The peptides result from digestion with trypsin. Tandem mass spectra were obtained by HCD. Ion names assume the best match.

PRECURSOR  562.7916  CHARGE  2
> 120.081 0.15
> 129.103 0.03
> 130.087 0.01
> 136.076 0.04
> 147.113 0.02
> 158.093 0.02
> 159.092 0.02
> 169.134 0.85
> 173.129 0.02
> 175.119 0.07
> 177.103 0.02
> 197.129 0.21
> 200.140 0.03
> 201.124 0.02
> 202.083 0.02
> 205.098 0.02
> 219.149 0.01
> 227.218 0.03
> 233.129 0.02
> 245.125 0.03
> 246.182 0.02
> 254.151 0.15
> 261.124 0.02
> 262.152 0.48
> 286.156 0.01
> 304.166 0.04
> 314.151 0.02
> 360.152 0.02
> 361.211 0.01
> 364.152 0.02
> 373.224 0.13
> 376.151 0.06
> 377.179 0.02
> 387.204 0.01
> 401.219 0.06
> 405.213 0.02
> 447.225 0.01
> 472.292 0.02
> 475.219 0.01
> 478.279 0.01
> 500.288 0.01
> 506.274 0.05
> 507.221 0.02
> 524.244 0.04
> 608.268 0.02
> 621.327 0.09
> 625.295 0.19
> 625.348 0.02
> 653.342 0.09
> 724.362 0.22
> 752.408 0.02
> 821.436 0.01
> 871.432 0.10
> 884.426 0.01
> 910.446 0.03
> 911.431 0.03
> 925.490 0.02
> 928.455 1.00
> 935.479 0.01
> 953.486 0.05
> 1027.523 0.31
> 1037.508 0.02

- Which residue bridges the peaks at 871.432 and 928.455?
  Taking the difference yields 57.023, in agreement with glycine (G), residue mass 57.021.

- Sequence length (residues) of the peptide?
  10 residues in total.

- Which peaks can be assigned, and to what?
  y1 at 175.12 | y2 at 262.15 | y3 at 377.18 | y4 at 524.24 | y5 at 625.30 | y6 at 724.36 | y7 at 871.43 | y8 at 928.46 | y9 at 1027.52 | b2 at 197.13 | b3 at 254.15 | b4 at 401.22 | b5 at 500.29 | y1-NH3 at 158.09 | y2-NH3 at 245.13 | y3-NH3 at 360.15 | y4-NH3 at 507.22 | y5-NH3 at 608.27 | y8-H2O at 910.45 | y8-NH3 at 911.43 | a2 at 169.13 | a4 at 373.22 | a5 at 472.29 | internal VT-CO at 173.13 | internal GF-CO at 177.10 | internal VT at 201.12 | internal GF at 205.10 | internal VGF at 304.17 | internal TFD at 364.15 | internal GFVT at 405.21 | imm(F) at 120.08

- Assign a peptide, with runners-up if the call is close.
  PVGFVTFDSR [high]

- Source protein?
  RNA-binding protein, mRNA-processing factor 2a (rbpms2a, Q6DH13), residues 58 to 67; it is shared, with other genes numbering 1.

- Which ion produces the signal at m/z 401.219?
  The m/z 401.219 peak is b4, meaning the first 4 residues (PVGF), charge 1+.

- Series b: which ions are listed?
  b2, b3, b4 and b5.